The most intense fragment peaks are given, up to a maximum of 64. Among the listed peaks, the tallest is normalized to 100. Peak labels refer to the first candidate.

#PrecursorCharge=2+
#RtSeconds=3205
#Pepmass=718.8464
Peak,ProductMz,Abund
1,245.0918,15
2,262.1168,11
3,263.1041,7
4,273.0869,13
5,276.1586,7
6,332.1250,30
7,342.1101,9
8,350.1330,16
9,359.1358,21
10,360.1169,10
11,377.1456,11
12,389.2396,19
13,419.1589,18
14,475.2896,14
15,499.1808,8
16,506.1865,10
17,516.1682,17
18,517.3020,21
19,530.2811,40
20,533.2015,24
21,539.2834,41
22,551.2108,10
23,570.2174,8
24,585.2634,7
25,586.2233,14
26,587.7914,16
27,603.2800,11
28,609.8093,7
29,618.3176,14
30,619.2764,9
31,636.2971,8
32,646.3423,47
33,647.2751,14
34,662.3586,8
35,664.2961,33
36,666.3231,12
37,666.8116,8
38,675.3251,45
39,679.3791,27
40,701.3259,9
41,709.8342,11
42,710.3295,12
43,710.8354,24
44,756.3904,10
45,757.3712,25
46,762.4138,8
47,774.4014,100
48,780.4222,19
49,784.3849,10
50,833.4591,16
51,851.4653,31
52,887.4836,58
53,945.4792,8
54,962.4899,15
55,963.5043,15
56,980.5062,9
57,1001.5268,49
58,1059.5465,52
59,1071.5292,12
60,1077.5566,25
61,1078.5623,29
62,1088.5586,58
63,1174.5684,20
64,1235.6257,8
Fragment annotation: 475.2896 y4 | 679.3791 y6 | 780.4222 y7 | 851.4653 y8 | 980.5062 y9 | 1077.5566 y10 | 539.2834 y10++ | 245.0918 b2 | 360.1169 b3 | 586.2233 b5 | 662.3586 y6-NH3 | 762.4138 y7-H2O | 833.4591 y8-H2O | 962.4899 y9-H2O | 1059.5465 y10-H2O | 530.2811 y10-H2O++ | 1174.5684 y11-H2O | 587.7914 y11-H2O++ | 342.1101 b3-H2O | 332.1250 a3 | 709.8342 p-H2O++ | 710.3295 p-NH3++ | 603.2800 internal PEATGF | 1078.5623 y10 isotope
ID: N(-nh3)FDPEATGFINTK
Est. probability: 0.40
Competing matches: something unlisted [0.60]

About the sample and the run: Sample source (organism): Adineta vaga. Experimental condition: material: whole animal soluble protein extract. Peptides were produced with trypsin as the protease. Measured on timsTOF Pro.